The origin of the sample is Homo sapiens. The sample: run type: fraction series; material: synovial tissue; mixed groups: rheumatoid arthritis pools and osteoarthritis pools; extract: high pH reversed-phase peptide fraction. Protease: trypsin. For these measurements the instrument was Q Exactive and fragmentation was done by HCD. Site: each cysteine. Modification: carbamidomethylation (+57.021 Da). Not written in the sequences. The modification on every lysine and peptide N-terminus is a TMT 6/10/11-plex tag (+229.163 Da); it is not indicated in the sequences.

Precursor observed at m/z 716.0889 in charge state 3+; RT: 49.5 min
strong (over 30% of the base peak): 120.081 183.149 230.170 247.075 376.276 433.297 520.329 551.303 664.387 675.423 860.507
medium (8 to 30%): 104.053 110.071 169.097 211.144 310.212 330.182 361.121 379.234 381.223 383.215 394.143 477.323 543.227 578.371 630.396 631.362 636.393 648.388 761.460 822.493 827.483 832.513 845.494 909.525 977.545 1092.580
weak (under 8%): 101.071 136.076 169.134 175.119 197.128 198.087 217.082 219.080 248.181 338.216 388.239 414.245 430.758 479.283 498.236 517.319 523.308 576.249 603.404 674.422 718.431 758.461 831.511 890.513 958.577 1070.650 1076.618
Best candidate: GTYIPVPIVSELQSGK (confidence 0.99)
PTMs: only the fixed ones; Chemical formula: C93[13C]8H166N20[15N]2O28; Theoretical neutral mass: 2145.2451 Da; Precursor mass error: -0.1 ppm; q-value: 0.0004; Protein match: Coagulation factor XIII A chain (F13A1, P00488); Taxon: Homo sapiens; Observed mass: 2145.245 Da
Fragment ions:
101.071,imm(Q)
136.076,imm(Y)
230.170,tag ion
310.212,int(IPV)
376.276,y1
388.239,b2
433.297,y2
520.329,y3
523.308,a3
551.303,b3
631.362,y4-NH3
636.393,a4
648.388,y4
664.387,b4
832.513,a6
860.507,b6
890.513,y6
977.545,y7
1070.650,b8
1076.618,y8